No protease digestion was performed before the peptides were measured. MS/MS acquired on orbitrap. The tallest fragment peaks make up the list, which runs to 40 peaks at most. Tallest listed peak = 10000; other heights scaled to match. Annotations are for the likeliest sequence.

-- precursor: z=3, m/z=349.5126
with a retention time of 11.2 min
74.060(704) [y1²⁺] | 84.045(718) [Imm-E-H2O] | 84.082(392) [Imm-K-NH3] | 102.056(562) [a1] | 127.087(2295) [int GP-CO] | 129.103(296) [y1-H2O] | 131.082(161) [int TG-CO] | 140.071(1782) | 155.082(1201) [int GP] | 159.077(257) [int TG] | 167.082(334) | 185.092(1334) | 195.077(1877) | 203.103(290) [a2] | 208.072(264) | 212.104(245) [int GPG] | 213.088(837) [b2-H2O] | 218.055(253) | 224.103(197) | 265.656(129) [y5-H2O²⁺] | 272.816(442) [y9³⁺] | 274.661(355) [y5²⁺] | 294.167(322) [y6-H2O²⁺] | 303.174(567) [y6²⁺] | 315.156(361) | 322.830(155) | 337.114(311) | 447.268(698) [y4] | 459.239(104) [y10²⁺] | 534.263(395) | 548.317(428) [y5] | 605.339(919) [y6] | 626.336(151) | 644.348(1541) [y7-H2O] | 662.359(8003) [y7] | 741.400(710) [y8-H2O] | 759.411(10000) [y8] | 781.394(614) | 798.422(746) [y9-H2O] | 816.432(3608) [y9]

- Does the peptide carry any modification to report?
  No reportable modification.

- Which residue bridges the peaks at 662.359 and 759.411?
  The gap comes to 97.052. The residue that fits is proline (P), residue mass 97.053.

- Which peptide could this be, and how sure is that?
  ETGPGGTSRGK - 0.99